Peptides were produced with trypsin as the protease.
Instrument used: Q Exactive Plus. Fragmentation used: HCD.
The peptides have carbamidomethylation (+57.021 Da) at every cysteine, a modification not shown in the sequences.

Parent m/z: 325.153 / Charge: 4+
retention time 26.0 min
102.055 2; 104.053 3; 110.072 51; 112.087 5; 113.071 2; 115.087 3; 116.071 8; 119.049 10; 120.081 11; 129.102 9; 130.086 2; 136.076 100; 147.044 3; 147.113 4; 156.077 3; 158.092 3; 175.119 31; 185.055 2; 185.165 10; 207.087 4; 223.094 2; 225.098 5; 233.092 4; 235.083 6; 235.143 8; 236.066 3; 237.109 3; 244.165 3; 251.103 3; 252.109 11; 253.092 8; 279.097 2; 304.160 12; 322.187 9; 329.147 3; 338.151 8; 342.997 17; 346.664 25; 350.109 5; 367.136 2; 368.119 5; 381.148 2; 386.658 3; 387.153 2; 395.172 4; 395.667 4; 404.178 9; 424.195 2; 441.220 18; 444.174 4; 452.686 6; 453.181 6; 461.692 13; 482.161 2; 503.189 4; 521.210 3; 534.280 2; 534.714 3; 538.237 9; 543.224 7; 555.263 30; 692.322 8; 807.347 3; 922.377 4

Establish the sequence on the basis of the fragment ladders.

The 4+ precursor ion, m/z 325.153, has neutral mass 1296.583 Da.

y-ion ladder, read starting at the C-terminus, from H2O plus a proton (19.018):
y1 175.119: +156.101 = R
y2 304.160: +129.041 = E
y3 441.220: +137.060 = H
y4 555.263: +114.043 = N
y5 692.322: +137.059 = H
y6 807.347: +115.025 = D
y7 922.377: +115.030 = D
MH+ exceeds the last y ion by 375.21, corresponding to an unassigned stretch

Together the steps give {375.21}DDHNHER, with each open stretch written as its mass.

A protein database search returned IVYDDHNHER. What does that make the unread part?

375.21: IVY, 375.216 by calculation
Peptide mass: 1296.585 Da (calculated).

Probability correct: 99%
Labelled peaks:
175.12 → y1
304.16 → y2
441.22 → y3
555.26 → y4
692.32 → y5
346.66 → y5^2
807.35 → y6
404.18 → y6^2
922.38 → y7
461.69 → y7^2
543.22 → y8^2
158.09 → y1-17
424.20 → y3-17
538.24 → y4-17
338.15 → y5-17^2
395.17 → y6-18^2
395.67 → y6-17^2
452.69 → y7-18^2
453.18 → y7-17^2
534.71 → y8-17^2
185.17 → a2
225.10 → int(DH-28)
251.10 → int(YD-28)
252.11 → int(HN)
253.09 → int(DH)
279.10 → int(YD)
367.14 → int(DHN)
368.12 → int(DDH)
381.15 → int(NHE)
482.16 → int(DDHN)
102.06 → imm E
110.07 → imm H
112.09 → imm R-17
136.08 → imm Y